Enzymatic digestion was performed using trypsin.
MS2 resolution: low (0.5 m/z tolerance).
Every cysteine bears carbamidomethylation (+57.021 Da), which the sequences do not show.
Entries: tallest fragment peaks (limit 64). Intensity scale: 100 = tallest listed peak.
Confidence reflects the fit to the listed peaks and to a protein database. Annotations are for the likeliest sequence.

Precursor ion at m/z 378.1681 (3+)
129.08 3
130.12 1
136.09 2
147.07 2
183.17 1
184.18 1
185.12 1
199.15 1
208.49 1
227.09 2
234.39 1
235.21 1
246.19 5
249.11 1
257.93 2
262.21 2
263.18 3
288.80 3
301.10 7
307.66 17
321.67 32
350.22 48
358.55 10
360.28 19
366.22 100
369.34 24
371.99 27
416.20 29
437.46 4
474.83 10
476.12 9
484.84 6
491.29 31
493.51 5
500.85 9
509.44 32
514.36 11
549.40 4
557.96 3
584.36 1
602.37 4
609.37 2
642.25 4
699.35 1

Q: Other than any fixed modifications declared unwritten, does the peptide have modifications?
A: No modification to report.

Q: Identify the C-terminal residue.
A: That is lysine (K).

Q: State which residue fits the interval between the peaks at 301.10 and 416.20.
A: The spacing of 115.10 matches aspartate (D), whose residue mass is 115.03.

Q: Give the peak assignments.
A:
y1-H2O	129.08
y1	147.07
y4^2	246.19
b2	301.10
b5^2	321.67
y6-H2O^2	350.22
b3	416.20
b8-H2O^2	484.84
y4	491.29
y5-H2O	602.37
b5	642.25

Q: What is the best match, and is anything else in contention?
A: YHDPETNEK (almost certain)